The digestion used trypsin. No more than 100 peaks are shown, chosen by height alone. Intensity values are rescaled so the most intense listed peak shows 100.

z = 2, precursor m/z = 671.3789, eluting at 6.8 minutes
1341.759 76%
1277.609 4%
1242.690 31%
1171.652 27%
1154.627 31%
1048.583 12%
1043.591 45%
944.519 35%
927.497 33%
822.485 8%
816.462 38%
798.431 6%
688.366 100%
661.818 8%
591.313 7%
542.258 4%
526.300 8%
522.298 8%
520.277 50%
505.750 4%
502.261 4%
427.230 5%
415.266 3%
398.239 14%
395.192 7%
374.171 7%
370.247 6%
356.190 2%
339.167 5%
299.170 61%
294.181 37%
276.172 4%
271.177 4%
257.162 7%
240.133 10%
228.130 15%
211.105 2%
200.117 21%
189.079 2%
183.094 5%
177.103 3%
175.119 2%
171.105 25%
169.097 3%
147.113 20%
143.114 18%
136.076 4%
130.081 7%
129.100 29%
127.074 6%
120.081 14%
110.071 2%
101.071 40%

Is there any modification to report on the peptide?
None.

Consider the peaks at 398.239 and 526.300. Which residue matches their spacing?
Delta = 128.061; match: glutamine (Q) (residue mass 128.059).

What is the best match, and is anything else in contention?
VAQVQKPAPEFK
Match probability: 99%

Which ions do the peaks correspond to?
688.366: y6+; 1341.759: precursor+; 299.170: b3+; 520.277: y4+; 1043.591: y9+; 101.071: imm. Q; 816.462: y7+; 294.181: y2+; 944.519: y8+; 927.497: y8-NH3+; 1242.690: y11+; 1154.627: y10-NH3+; 1171.652: y10+; 147.113: y1+; 120.081: imm. F; 398.239: b4+; 1048.583: b10+; 522.298: y9++; 526.300: b5+; 822.485: b8+; 591.313: y5+; 374.171: internal PEF; 257.162: internal QK; 395.192: internal PAPE; 370.247: a4+; 427.230: internal AQVQ; 542.258: internal PAPEF; 271.177: a3+; 276.172: y2-H2O+; 502.261: y4-H2O+; 169.097: internal PA

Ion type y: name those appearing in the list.
y1, y2, y4, y5, y6, y7, y8, y9, y10 and y11.